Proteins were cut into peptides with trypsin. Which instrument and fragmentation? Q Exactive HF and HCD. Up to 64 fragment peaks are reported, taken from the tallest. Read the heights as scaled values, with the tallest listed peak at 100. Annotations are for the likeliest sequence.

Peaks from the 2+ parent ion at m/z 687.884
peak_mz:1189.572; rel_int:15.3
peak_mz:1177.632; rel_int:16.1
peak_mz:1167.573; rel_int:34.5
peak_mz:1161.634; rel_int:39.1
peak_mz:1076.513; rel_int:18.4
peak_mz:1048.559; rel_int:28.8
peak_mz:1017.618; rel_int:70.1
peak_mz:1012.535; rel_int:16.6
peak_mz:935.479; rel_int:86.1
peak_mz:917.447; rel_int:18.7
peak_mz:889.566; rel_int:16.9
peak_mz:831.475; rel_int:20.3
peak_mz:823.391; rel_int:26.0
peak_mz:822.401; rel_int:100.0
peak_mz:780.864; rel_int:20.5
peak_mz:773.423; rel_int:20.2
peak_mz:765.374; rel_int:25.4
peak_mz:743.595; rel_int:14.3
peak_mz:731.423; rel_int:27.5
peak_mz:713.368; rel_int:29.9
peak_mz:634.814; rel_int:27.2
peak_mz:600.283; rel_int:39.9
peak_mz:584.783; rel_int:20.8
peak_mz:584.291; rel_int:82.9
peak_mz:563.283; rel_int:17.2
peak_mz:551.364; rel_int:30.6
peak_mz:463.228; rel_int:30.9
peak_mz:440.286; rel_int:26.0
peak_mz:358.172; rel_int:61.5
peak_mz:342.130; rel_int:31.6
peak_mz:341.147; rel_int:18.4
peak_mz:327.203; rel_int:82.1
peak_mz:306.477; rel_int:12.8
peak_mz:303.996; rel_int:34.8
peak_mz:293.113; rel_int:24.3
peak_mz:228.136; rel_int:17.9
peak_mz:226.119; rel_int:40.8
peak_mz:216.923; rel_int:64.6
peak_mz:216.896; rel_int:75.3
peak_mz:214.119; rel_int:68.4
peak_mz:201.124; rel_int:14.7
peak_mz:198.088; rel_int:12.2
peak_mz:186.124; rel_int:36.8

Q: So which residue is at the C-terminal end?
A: Arginine (R)

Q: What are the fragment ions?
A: y5 = 563.28, y7 +TT = 765.37, y8 +G = 822.40, y9 +I = 935.48, y10 +L = 1048.56, y11 +L = 1161.63, b2 +NV = 214.12, b3 +L = 327.20, b4 +L = 440.29, a2 = 186.12

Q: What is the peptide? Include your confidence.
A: NVLLIGTTGTETR
Match confidence: 0.99

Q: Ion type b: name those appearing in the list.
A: b2, b3 and b4.